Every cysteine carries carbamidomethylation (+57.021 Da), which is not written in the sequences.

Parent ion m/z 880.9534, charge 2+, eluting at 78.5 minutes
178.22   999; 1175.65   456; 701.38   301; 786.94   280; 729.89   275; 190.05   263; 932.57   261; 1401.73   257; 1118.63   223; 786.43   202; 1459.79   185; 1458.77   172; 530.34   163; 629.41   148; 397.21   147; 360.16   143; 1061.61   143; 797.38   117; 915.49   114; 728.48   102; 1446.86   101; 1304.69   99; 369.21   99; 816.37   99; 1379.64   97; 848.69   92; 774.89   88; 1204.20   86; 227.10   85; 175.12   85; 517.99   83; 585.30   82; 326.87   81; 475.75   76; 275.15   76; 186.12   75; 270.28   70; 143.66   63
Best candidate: [Acetyl]-M[Oxidation]LGPEGGEGFVVK[GG]LR
Confidence: 99%
Modifications: acetylation on the N-terminus, oxidation on M1 and a diglycine remnant of ubiquitin on K13; Protein: Heterogeneous nuclear ribonucleoprotein F (HNRNPF, P52597); Protein positions: 2-16; Observed mass: 1759.892 Da; Order not shown by the fragments: G9-F10, K13-L14
Peaks accounted for: y10 = 1175.65 | y12(2+) = 701.38 | y14(2+) M+1 = 786.94 | y13(2+) = 729.89 | b1 = 190.05 | y7 = 932.57 | y12 = 1401.73 | y9 = 1118.63 | y14(2+) = 786.43 | y13 = 1458.77 | y3 = 530.34 | y4 = 629.41 | internal LGPE = 397.21 | b3 = 360.16 | y8 = 1061.61 | y5 = 728.48 | y11 = 1304.69 | internal PE = 227.10 | y1 = 175.12 | a2 = 275.15

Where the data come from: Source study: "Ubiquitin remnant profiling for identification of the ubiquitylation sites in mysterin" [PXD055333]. The analysed material came from Homo sapiens. Recorded for this sample: strain: HEK293T; material: cells; extract: K-ε-GG ubiquitin remnant peptide enrichment. The proteins underwent trypsin digestion. Measured on Orbitrap Fusion Lumos (HCD).